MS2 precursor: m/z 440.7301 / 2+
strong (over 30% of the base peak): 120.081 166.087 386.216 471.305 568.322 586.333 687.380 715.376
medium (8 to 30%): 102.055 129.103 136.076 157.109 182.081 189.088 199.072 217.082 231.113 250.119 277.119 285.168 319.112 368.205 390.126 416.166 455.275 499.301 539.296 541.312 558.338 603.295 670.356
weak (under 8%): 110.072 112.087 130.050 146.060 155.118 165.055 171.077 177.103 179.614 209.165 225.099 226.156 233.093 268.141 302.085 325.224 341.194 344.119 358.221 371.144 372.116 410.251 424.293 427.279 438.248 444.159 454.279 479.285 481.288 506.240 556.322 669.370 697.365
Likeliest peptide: RQTLSEF
Match confidence: firm
Mods: none | Calculated monoisotopic mass: 879.4450 Da | Error: +0.7 ppm | Share of listed intensity explained: 65% | Species: Caenorhabditis elegans | Residues the ladder does not order: R1-Q2
Fragment ions:
102.055  immonium E
112.087  immonium R-NH3
120.081  immonium F
166.087  y1
189.088  int. SE-CO
199.072  int. SE-H2O
217.082  int. SE
268.141  b2-NH3
277.119  y2-H2O
285.168  b2
358.221  a3
368.205  b3-H2O
386.216  b3
471.305  a4
481.288  b4-H2O
499.301  b4
558.338  a5
568.322  b5-H2O
586.333  b5
687.380  a6
697.365  b6-H2O
715.376  b6

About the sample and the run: Organism of origin: Caenorhabditis elegans. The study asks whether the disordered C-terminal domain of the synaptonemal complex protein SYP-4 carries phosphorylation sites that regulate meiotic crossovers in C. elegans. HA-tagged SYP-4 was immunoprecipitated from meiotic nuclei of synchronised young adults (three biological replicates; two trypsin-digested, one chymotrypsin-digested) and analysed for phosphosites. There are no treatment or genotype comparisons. Recorded for this sample: strain: syp-4::ha(ie29); gfp::cosa-1(meIs8); genotype: HA-tagged SYP-4, GFP-tagged COSA-1; material: meiotic nuclei from germline; time: young adult (48 hours after L1); medium: peptone-enriched nematode growth medium with E. coli OP50; treatment: bait: anti-HA antibody (SYP-4::HA); extract: anti-HA immunoprecipitation, in-gel digestion. Digested with chymotrypsin.